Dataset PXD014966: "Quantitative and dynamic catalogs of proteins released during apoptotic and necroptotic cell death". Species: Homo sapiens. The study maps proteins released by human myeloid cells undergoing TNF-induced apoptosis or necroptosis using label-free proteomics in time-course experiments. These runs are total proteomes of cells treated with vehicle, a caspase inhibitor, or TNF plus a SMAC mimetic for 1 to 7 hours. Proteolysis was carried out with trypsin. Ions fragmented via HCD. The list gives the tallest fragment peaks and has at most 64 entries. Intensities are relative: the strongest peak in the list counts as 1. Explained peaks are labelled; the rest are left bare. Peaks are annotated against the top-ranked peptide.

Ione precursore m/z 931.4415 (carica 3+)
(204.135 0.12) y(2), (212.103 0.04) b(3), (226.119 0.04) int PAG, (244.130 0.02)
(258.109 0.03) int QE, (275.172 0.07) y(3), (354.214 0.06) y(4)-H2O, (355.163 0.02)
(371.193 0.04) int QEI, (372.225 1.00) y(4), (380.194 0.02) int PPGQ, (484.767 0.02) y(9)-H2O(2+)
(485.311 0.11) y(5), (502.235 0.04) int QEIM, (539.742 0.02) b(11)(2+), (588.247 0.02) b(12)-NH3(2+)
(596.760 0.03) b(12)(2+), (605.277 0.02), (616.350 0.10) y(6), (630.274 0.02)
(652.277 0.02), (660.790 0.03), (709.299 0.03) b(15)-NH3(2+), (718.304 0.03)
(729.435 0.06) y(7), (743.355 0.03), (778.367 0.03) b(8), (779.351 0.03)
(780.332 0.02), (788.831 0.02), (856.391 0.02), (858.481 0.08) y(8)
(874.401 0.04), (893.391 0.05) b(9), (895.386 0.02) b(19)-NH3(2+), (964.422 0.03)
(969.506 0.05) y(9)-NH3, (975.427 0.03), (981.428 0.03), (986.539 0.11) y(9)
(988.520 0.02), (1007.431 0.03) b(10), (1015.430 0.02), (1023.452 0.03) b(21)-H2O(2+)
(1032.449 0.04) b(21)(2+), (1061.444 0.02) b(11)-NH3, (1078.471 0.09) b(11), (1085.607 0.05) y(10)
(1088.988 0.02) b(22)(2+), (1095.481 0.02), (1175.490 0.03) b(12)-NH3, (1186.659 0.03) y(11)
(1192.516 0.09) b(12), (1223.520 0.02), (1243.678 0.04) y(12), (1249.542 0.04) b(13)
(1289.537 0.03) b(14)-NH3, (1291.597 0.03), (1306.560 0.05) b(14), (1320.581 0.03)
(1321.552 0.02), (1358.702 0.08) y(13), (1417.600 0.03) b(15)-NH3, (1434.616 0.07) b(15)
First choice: GGPPGQFHDNANGGQN[Deamidated]GTVQEIMIPAGK
ID confidence: 98%
Mods: deamidation on N16 | Molecular formula: C118H182N36O41S | Explained intensity: 84% | Bond coverage: 20 of 27 | Organism: Homo sapiens | Residues the ladder does not order: G1-P3, P4-H8, G27-K28